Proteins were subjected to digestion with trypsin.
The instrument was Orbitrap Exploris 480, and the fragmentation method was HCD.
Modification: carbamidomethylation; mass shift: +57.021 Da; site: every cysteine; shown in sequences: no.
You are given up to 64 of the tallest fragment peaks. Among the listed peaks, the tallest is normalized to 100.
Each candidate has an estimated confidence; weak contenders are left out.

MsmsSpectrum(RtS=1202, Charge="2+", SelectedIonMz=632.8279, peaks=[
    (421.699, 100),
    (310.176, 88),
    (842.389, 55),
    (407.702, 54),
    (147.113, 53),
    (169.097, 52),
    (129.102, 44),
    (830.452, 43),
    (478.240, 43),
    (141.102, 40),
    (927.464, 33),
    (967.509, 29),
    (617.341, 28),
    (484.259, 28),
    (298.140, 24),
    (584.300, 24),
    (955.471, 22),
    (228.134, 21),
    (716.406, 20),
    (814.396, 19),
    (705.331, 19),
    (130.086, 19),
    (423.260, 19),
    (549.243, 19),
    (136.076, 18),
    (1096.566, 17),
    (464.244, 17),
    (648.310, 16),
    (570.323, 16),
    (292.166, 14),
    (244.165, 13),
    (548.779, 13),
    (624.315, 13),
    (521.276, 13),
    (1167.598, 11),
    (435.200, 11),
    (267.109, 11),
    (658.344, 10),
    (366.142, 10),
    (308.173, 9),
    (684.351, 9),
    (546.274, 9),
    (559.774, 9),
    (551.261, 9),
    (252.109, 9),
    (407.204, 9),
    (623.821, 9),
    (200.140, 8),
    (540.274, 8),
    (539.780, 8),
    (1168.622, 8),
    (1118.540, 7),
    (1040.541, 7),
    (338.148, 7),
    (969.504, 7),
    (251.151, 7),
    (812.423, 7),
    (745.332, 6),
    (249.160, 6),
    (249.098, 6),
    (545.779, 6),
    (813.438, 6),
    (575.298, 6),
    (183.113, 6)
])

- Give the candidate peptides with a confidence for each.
  PAEHNVGHLYK 0.99

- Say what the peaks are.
  421.699 (b8++); 310.176 (y2); 842.389 (b8); 147.113 (y1); 169.097 (b2); 129.102 (y1-H2O); 830.452 (y7); 478.240 (b9++); 141.102 (a2); 967.509 (y8); 617.341 (y5); 484.259 (y8++); 298.140 (b3); 584.300 (y10++); 955.471 (b9); 716.406 (y6); 814.396 (a8); 705.331 (b7); 130.086 (y1-NH3); 423.260 (y3); 549.243 (b5); 136.076 (immonium Y); 1096.566 (y9); 648.310 (b6); 292.166 (y2-H2O); 548.779 (y9++); 624.315 (p-NH3++); 1167.598 (y10); 435.200 (b4); 267.109 (int. EH); 308.173 (int. GHL); 559.774 (b10++); 551.261 (b10-NH3++); 252.109 (int. HN); 407.204 (a4); 623.821 (p-H2O++); 540.274 (y9-NH3++); 539.780 (y9-H2O++); 1118.540 (b10); 338.148 (int. AEH); 251.151 (int. HL); 249.098 (int. EH-H2O); 575.298 (y10-H2O++)

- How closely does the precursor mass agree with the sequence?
  The calculated m/z equals 632.8253; accordingly, the error equals +4.1 ppm.